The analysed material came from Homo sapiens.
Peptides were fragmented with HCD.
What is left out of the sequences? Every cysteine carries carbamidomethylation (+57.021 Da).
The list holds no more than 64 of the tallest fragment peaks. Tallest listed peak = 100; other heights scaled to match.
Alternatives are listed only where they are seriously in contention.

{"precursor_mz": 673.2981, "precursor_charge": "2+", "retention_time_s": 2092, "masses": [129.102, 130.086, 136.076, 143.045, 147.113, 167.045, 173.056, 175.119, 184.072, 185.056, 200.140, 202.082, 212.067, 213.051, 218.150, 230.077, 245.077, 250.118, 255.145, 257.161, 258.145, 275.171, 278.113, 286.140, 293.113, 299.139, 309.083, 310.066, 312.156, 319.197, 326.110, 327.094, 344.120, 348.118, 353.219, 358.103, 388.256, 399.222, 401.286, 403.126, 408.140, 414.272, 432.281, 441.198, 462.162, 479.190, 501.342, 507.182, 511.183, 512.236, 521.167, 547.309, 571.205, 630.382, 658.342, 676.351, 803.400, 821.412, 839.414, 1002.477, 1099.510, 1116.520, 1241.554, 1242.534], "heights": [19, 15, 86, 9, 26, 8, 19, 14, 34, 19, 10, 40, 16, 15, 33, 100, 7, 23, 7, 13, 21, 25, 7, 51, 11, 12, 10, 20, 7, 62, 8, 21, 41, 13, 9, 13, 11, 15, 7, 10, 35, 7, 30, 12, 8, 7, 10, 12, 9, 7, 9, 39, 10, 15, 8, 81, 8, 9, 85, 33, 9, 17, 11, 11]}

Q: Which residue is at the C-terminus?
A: K, lysine.

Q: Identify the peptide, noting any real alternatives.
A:
* NDNYYEDLTAK, very strong, 99%

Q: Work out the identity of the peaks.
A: 147.113 [y1] | 218.150 [y2] | 319.197 [y3] | 432.281 [y4] | 547.309 [y5] | 676.351 [y6] | 839.414 [y7] | 1002.477 [y8] | 1116.520 [y9] | 230.077 [b2] | 344.120 [b3] | 507.182 [b4] | 129.102 [y1-H2O] | 130.086 [y1-NH3] | 200.140 [y2-H2O] | 414.272 [y4-H2O] | 658.342 [y6-H2O] | 212.067 [b2-H2O] | 213.051 [b2-NH3] | 326.110 [b3-H2O] | 327.094 [b3-NH3] | 202.082 [a2] | 479.190 [a4] | 245.077 [int(ED)] | 250.118 [int(NY-CO)] | 278.113 [int(NY)] | 293.113 [int(YE)] | 408.140 [int(YED)] | 571.205 [int(YYED)] | 136.076 [imm Y]